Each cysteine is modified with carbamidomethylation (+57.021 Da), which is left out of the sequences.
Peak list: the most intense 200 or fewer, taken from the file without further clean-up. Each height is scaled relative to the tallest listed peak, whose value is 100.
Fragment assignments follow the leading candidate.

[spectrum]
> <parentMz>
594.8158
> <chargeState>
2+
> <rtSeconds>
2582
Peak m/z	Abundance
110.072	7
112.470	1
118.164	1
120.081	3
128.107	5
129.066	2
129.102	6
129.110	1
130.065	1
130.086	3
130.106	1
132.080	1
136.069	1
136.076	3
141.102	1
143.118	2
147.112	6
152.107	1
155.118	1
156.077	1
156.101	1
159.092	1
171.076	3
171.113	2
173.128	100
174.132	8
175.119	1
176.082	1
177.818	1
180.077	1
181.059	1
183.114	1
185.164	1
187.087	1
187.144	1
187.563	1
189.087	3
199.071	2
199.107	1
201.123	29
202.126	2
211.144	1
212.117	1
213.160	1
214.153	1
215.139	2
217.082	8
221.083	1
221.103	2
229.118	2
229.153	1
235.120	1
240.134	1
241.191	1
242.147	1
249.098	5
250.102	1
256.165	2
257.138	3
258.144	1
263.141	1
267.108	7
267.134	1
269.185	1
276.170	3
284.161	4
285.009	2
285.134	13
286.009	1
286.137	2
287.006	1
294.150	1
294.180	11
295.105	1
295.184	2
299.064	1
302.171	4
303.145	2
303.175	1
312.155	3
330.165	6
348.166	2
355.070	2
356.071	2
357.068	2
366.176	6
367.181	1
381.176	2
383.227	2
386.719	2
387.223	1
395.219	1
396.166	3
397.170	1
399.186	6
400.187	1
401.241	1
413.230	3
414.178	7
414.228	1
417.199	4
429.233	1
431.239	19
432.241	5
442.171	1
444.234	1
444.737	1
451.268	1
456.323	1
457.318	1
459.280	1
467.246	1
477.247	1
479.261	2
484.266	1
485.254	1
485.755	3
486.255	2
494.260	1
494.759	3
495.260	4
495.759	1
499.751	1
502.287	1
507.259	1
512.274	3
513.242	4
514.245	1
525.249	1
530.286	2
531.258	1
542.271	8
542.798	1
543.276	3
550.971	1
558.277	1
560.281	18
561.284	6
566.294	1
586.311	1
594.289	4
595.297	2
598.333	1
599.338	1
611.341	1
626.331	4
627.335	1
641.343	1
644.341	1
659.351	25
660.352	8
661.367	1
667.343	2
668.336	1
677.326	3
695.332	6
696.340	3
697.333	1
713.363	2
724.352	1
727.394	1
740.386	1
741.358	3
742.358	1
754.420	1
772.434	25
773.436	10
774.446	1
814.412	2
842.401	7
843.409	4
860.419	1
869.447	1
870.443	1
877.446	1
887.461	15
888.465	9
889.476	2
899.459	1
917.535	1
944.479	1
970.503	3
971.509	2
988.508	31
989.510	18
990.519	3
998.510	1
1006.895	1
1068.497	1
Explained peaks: 173.13 = a2, 988.51 = y8, 201.12 = b2, 772.43 = y6, 659.35 = y5, 431.24 = y3, 560.28 = y4, 989.51 = y8 isotope, 887.46 = y7, 285.13 = internal HF, 294.18 = y2, 773.44 = y6 isotope, 888.47 = y7 isotope, 660.35 = y5 isotope, 217.08 = internal TD, 542.27 = y4-H2O, 174.13 = a2 isotope, 110.07 = imm(H), 267.11 = internal EH, 414.18 = internal EHF, 129.10 = y1-H2O, 366.18 = internal VEH, 399.19 = b4-H2O, 330.17 = internal LTD, 147.11 = y1, 561.28 = y4 isotope, 249.10 = internal EH-H2O, 432.24 = y3 isotope, 302.17 = b3, 417.20 = b4, 513.24 = internal VEHF, 284.16 = b3-H2O, 257.14 = internal HF-CO, 990.52 = y8 2nd isotope, 130.09 = y1-NH3, 543.28 = y4-H2O isotope, 276.17 = y2-H2O, 485.76 = y8-H2O^2, 312.16 = internal LTD-H2O, 120.08 = imm(F), 970.50 = y8-H2O, 494.76 = y8^2, 512.27 = b5-H2O, 396.17 = internal EHF-H2O, 189.09 = internal TD-CO, 413.23 = y3-H2O, 202.13 = b2 isotope, 386.72 = y6^2, 479.26 = internal LVEH, 229.12 = internal DL, 199.07 = internal TD-H2O, 295.18 = y2 isotope, 486.26 = y8-H2O^2 isotope, 215.14 = internal LT, 348.17 = internal VEH-H2O, 530.29 = b5, 889.48 = y7 2nd isotope, 286.14 = internal HF isotope, 971.51 = y8-H2O isotope, 185.16 = internal LV-CO, 429.23 = internal TDLV, 444.23 = y7^2, 641.34 = y5-H2O, 611.34 = b6-H2O, 740.39 = b7-H2O, 869.45 = y7-H2O, 387.22 = y6^2 isotope, 514.25 = internal VEHF isotope, 187.14 = internal LT-CO, 774.45 = y6 2nd isotope, 502.29 = a5, 400.19 = b4-H2O isotope, 754.42 = y6-H2O, 258.14 = internal HF-CO isotope, 367.18 = internal VEH isotope, 870.44 = y7-H2O isotope, 444.74 = y7^2 isotope, 877.45 = b8-H2O, 250.10 = internal EH-H2O isotope, 213.16 = internal LV, 303.18 = b3 isotope, 397.17 = internal EHF-H2O isotope, 183.11 = b2-H2O
Candidates:
1. SLTDLVEHFK (confident, 99%)
Calculated monoisotopic mass: 1187.6186 Da
Precursor mass error: -1.3 ppm
Intensity explained: 80%
Taxon: Homo sapiens
Observed mass: 1187.617 Da

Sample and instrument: Material from Homo sapiens was analysed. The spectra were recorded with HCD fragmentation.